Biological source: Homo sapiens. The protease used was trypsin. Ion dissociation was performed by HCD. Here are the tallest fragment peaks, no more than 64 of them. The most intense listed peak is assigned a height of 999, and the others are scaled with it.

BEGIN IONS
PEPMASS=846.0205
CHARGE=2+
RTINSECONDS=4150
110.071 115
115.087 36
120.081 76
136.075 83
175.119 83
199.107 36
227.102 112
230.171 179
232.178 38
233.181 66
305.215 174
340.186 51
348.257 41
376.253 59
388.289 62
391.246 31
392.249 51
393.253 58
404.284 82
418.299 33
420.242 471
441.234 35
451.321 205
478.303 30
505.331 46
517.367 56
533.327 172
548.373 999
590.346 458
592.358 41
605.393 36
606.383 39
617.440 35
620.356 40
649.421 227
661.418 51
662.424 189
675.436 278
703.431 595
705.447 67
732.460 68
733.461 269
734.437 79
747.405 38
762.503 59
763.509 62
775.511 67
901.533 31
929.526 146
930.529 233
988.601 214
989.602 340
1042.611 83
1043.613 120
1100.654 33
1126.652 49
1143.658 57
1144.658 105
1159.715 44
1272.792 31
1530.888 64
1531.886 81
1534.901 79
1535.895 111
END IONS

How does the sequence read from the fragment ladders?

The precursor appears at m/z 846.0205 with charge 2+; its neutral mass is 1690.026 Da.

y ions: C-terminus first, starting mass water plus a proton (19.018):
y1 451.321: +432.303 = K(+304.21)
y2 548.373: +97.052 = P
y3 649.421: +101.048 = T
y4 762.503: +113.082 = L/I
y6 988.601: +226.098 = a gap, perhaps E + P
Spacing between the final y ion and MH+: 702.43 = residues not identified by this step

Here is the b series, read from the N-terminus and starting from a proton (1.007):
b1 420.242: +419.235 = D with the terminal +304.21
b2 533.327: +113.085 = L/I
b3 590.346: +57.019 = G
b4 703.431: +113.085 = L/I
b6 929.526: +226.095 = a gap, perhaps E + P
b7 1042.611: +113.085 = L/I
b8 1143.658: +101.047 = T
MH+ less water exceeds the last b ion by 529.37, corresponding to a gap, perhaps K(+304.21) + P

That gives [TMTpro]-DLGL[gap 226.095]LTPK[TMTpro]; these steps do not settle the rest. I and L are not distinguished.

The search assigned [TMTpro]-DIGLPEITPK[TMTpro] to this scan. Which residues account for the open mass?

- PE: calculated 226.095, observed 226.095
The peptide's calculated mass is 1690.016 Da.

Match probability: 0.90
Explained peaks:
199.11  internal TP
227.10  internal PE
305.22  tag ion
340.19  internal LPE
392.25  a1
420.24  b1
441.23  internal PEIT
451.32  y1
505.33  a2
533.33  b2
548.37  y2
590.35  b3
649.42  y3
675.44  a4
703.43  b4
762.50  y4
901.53  a6
929.53  b6
988.60  y6
1042.61  b7
1143.66  b8